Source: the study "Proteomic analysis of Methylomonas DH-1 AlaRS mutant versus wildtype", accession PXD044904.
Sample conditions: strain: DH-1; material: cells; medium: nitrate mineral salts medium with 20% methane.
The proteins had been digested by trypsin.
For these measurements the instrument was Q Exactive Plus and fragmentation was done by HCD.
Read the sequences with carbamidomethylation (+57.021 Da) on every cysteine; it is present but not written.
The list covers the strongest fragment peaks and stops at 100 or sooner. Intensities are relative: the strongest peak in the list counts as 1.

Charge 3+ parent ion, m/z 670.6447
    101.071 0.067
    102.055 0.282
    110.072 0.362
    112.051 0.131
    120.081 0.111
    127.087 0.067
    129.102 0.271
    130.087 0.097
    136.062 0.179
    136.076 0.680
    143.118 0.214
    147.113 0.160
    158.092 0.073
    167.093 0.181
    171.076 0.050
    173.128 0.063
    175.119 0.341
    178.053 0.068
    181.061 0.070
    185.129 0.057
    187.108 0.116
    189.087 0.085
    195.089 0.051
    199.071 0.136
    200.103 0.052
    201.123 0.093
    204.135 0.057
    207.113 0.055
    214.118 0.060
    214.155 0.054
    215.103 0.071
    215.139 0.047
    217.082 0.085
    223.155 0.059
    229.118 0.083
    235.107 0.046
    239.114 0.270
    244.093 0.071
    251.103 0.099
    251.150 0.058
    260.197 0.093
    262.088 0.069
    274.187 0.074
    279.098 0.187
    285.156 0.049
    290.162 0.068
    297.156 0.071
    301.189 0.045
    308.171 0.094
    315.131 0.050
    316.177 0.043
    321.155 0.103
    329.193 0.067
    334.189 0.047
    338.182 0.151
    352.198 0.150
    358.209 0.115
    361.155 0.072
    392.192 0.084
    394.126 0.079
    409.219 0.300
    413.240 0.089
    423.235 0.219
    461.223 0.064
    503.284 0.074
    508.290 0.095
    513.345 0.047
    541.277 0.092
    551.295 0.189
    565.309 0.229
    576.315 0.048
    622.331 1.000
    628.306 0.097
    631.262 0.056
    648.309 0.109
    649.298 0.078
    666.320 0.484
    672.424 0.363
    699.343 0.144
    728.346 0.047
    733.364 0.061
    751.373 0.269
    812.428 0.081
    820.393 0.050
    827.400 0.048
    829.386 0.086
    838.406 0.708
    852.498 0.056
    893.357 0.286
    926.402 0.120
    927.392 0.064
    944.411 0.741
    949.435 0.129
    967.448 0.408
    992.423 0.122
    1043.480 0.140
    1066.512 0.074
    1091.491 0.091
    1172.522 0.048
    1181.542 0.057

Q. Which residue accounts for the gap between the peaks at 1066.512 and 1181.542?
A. They sit 115.030 apart, and that matches aspartate (D) (residue mass 115.027).

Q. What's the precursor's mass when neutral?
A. 2008.912 Da, obtained as 3 × (m/z − 1.00728).

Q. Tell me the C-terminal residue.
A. R = arginine.

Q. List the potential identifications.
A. HTIAQDYDVESEGGVAYR
Probability: 0.99

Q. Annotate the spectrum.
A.
101.071 imm(Q)
102.055 imm(E)
110.072 imm(H)
136.076 imm(Y)
158.092 y1-NH3
175.119 y1
185.129 int(IA)
187.108 int(DV-CO)
189.087 int(ES-CO)
199.071 int(ES-H2O)
200.103 int(AQ)
201.123 int(VE-CO)
207.113 int(AY-CO)
214.118 int(GGV)
215.103 int(DV)
215.139 int(TI)
217.082 int(ES)
229.118 int(VE)
235.107 int(AY)
239.114 b2
244.093 int(QD)
251.103 int(DY-CO)
279.098 int(DY)
285.156 int(GGVA)
315.131 int(AQD)
321.155 y2-NH3
334.189 b3-H2O
338.182 y2
352.198 b3
392.192 y3-NH3
394.126 int(DYD)
409.219 y3
423.235 b4
508.290 y4
551.295 b5
565.309 y5
622.331 y6
648.309 b6-H2O
649.298 b6-NH3
666.320 b6
733.364 y7-H2O
751.373 y7
820.393 y8-H2O
829.386 b7
838.406 y8
926.402 b8-H2O
927.392 b8-NH3
944.411 b8
949.435 y9-H2O
967.448 y9
1043.480 b9
1066.512 y10
1172.522 b10
1181.542 y11

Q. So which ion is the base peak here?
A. At m/z 622.331 the ion is y6, which denotes the last 6 residues (GGVAYR), charge 1+.

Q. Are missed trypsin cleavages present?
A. No.

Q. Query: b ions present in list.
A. b2, b3, b4, b5, b6, b7, b8, b9 and b10.